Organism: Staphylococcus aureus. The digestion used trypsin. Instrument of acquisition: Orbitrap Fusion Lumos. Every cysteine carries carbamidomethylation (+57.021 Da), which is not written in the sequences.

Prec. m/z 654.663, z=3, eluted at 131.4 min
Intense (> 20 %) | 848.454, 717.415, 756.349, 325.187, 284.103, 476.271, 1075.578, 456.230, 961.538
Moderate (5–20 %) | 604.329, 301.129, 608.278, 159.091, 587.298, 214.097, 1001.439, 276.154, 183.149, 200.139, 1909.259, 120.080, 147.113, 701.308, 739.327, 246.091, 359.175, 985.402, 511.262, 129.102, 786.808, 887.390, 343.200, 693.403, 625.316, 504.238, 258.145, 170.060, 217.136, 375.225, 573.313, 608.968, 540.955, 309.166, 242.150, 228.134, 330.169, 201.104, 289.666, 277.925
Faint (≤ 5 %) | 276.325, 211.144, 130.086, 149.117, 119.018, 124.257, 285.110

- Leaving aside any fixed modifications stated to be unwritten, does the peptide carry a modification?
  No, nothing to report.

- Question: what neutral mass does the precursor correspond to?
  With 1.00728 as the proton mass, (m/z − 1.00728) × 3 = 1960.967 Da.

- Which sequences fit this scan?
  #1 WNPINMMNIMLQTVEK (confidence 0.99)

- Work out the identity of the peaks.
  y1 at 147.113; y2 at 276.154; y3 at 375.225; y4 at 476.271; y5 at 604.329; y6 at 717.415; y7 at 848.454; y8 at 961.538; y9 at 1075.578; b2 at 301.129; b4 at 511.262; b5 at 625.316; b6 at 756.349; b7 at 887.390; b8 at 1001.439; y1-H2O at 129.102; y1-NH3 at 130.086; y2-H2O at 258.145; y5-NH3 at 587.298; b2-NH3 at 284.103; b5-NH3 at 608.278; b6-NH3 at 739.327; internal PI-CO at 183.149; internal IN-CO at 200.139; internal PI at 211.144; internal IN at 228.134; internal LQ at 242.150; internal NM at 246.091; internal NPI at 325.187; internal LQT at 343.200; internal INM at 359.175; internal PINM at 456.230; internal PINMMN at 701.308; imm W at 159.091